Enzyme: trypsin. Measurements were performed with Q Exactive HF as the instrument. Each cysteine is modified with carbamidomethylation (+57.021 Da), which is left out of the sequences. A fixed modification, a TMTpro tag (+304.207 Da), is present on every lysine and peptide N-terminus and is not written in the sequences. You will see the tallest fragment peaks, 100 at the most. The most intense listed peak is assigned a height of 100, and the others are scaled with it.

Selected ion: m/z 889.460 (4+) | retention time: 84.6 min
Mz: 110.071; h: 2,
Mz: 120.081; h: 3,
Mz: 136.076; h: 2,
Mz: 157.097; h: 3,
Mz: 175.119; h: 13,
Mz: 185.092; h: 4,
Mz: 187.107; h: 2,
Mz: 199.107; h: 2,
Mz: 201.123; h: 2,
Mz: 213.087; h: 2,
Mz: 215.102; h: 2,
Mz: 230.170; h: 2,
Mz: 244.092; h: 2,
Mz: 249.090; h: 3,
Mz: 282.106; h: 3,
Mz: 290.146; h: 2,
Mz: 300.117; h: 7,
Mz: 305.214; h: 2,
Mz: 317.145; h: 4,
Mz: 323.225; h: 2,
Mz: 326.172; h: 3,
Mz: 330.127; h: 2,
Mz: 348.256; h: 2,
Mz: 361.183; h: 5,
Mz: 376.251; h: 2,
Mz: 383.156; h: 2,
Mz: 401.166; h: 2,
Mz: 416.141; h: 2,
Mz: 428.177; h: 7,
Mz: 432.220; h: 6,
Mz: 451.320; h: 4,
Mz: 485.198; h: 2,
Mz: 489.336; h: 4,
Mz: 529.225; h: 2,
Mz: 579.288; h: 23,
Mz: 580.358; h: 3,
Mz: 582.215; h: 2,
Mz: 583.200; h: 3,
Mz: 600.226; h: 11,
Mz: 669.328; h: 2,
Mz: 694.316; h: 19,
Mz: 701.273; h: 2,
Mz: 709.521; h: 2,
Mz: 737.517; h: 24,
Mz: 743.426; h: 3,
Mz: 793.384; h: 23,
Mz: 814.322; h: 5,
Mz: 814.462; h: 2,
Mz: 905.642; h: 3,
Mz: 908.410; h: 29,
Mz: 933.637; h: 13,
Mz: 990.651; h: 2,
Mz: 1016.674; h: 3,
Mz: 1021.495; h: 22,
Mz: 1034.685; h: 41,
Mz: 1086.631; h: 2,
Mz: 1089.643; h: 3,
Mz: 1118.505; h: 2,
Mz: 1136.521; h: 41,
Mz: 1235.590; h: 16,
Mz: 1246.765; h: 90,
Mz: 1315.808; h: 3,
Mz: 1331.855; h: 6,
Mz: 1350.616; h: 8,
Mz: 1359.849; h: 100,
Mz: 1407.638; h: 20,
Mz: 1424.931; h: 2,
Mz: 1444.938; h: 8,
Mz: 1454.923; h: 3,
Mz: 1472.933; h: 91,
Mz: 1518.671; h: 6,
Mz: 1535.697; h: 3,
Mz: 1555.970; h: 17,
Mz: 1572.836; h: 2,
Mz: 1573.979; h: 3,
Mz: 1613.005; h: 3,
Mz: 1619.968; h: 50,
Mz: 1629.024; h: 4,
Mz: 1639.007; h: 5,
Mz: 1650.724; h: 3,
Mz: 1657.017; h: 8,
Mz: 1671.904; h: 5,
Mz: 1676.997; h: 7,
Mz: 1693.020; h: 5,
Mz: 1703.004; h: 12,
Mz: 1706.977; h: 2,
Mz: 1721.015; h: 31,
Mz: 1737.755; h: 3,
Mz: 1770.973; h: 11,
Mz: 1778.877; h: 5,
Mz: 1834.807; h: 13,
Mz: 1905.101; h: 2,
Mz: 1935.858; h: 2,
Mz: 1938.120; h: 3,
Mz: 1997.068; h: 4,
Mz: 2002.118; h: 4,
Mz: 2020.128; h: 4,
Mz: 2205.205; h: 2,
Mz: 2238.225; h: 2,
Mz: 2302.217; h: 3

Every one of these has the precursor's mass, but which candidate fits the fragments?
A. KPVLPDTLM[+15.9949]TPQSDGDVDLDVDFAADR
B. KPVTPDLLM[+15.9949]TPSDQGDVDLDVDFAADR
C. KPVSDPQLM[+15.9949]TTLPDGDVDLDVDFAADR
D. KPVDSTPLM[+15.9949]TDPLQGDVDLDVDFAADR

B. Per candidate, the matched b and y ions number 23 for A, 29 for B, 16 for C and 18 for D.

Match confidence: secure
Interpreted peaks: 175.119 y1+, 290.146 y2+, 361.183 y3+, 432.220 y4+, 579.288 y5+, 694.316 y6+, 793.384 y7+, 908.410 y8+, 1021.495 y9+, 1136.521 y10+, 1235.590 y11+, 1350.616 y12+, 1407.638 y13+, 1535.697 y14+, 1650.724 y15+, 1737.755 y16+, 1834.807 y17+, 1935.858 y18+, 737.517 b1+, 933.637 b3+, 1034.685 b4+, 1246.765 b6+, 1359.849 b7+, 1472.933 b8+, 1619.968 b9+, 1721.015 b10+, 1905.101 b12+, 2020.128 b13+, 2205.205 b15+, 1118.505 y10-H2O+, 1518.671 y14-NH3+, 1016.674 b4-H2O+, 1454.923 b8-H2O+, 1555.970 b9-CH4SO+, 1657.017 b10-CH4SO+, 1703.004 b10-H2O+, 2002.118 b13-H2O+, 2302.217 b16-H2O+, 709.521 a1+, 905.642 a3+, 1331.855 a7+, 1444.938 a8+, 1693.020 a10+, 157.097 PS-CO internal, 185.092 PS internal, 187.107 DV-CO internal, 199.107 TP internal, 201.123 VT internal, 213.087 PD internal, 215.102 DV internal, 244.092 DQ internal, 249.090 M[+15.9949]T internal, 282.106 PSD-H2O internal, 300.117 PSD internal, 326.172 PDL internal, 330.127 DVD internal, 401.166 TPSD internal, 416.141 DQGD internal, 428.177 PSDQ internal, 485.198 PSDQG internal, 600.226 PSDQGD internal, 120.081 imm(F), 305.214 intact tag